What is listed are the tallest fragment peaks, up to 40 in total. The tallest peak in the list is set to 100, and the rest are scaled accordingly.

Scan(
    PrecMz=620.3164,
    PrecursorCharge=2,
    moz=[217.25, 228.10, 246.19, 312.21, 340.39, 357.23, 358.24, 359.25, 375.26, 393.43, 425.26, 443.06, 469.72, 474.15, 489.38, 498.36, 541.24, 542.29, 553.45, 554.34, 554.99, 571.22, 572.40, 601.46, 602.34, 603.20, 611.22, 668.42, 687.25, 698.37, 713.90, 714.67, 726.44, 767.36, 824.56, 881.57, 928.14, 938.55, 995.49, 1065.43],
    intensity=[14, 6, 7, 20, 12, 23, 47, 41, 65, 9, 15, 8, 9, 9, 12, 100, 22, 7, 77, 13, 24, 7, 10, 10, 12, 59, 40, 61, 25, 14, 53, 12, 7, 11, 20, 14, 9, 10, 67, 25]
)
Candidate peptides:
1. MLGGGGVDGAIHR [99%]
Mods: none
Error: -0.6 ppm
Share of listed intensity explained: 57%
Bond coverage: 11 of 12
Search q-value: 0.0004
Assigned peaks: 217.25 (a2), 228.10 (b2-NH3), 312.21 (y2), 425.26 (y3), 469.72 (y10²⁺), 489.38 (y11-H2O²⁺), 498.36 (y11²⁺), 553.45 (y5), 554.99 (y12²⁺), 572.40 (b7), 611.22 (precursor-H2O²⁺), 668.42 (y6), 687.25 (b8), 726.44 (b9-H2O), 767.36 (y7), 824.56 (y8), 881.57 (y9), 938.55 (y10), 995.49 (y11), 1065.43 (b12)

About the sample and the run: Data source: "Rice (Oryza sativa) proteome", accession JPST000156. The analysed material came from Oryza sativa. The proteins had been digested by trypsin. Instrument = LTQ Orbitrap. Fragment masses are of low resolution, good to about 0.5 m/z.